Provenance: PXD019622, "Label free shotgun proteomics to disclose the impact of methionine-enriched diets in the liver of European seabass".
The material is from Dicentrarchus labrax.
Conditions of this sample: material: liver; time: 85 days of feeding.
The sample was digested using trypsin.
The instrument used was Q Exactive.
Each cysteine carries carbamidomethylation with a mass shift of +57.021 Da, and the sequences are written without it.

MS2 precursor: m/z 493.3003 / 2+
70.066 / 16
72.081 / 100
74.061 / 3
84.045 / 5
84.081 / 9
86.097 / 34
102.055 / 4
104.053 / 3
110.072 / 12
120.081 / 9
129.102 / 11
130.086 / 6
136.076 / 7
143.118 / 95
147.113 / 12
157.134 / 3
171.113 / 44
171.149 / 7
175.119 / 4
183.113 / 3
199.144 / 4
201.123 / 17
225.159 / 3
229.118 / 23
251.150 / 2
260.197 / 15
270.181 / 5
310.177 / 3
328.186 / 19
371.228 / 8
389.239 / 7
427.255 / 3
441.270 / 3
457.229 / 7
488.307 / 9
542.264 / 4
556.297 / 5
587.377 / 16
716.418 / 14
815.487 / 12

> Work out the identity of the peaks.
147.113 y1+ +K
260.197 y2+ +I
389.239 y3+ +E
488.307 y4+ +V
587.377 y5+ +V
716.418 y6+ +E
815.487 y7+ +V
171.113 b2+ +AV
270.181 b3+ +V
129.102 y1-H2O+
130.086 y1-NH3+
371.228 y3-H2O+
143.118 a2+
171.149 internal-VV-CO
199.144 internal-VV
201.123 internal-VE-CO
229.118 internal-VE
310.177 internal-VVE-H2O
328.186 internal-VVE
427.255 internal-VVEV
441.270 internal-VVEI
457.229 internal-EVVE
72.081 imm(V)
84.045 imm(E-H2O)
84.081 imm(K-NH3)
86.097 imm(L/I)
102.055 imm(E)

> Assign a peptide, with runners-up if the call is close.
AVVEVVEIK
Assignment confidence: 99%

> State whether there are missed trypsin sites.
No missed cleavages.

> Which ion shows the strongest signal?
The ion imm(V) accounts for m/z 72.081: the immonium ion of valine.

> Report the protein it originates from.
Starch-binding domain-containing protein 1 (stbd1, A0A8C4GWW7), residues 906 to 914.

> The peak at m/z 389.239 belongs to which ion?
m/z 389.239: y3+, the last 3 residues (EIK), charge 1+.